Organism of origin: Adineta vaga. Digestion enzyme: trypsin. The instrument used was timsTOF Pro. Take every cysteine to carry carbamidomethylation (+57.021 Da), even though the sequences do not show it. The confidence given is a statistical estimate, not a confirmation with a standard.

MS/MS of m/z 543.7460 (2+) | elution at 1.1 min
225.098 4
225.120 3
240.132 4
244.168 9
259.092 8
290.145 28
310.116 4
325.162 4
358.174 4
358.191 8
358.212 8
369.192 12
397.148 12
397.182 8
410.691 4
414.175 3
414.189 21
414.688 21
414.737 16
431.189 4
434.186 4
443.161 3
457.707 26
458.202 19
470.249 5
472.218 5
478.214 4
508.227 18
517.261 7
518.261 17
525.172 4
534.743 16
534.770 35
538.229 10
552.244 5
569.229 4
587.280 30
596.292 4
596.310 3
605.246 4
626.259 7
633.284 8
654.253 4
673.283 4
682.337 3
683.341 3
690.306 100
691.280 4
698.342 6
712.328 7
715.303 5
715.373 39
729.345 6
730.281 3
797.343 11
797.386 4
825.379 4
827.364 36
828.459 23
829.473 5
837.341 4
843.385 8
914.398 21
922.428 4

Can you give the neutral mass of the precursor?
That works out to 1085.477 Da: (m/z − 1.00728) × 2.

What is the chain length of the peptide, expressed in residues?
10 residues in total.

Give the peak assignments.
* 225.10 = internal SH
* 290.15 = y2
* 310.12 = internal HGD
* 397.15 = internal SHGD
* 397.18 = b4
* 414.19 = y7^2+
* 414.69 = y7^2+ isotope
* 457.71 = y8^2+
* 508.23 = y9^2+
* 518.26 = y4
* 534.74 = precursor-18^2+
* 569.23 = b6
* 633.28 = y5
* 673.28 = y6-17
* 690.31 = y6
* 797.34 = b8
* 827.36 = y7
* 914.40 = y8

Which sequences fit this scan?
ATSHGDLDDR (confidence 99%)

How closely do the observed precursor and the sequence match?
Against the calculated m/z of 543.7442, the error is +3.4 ppm.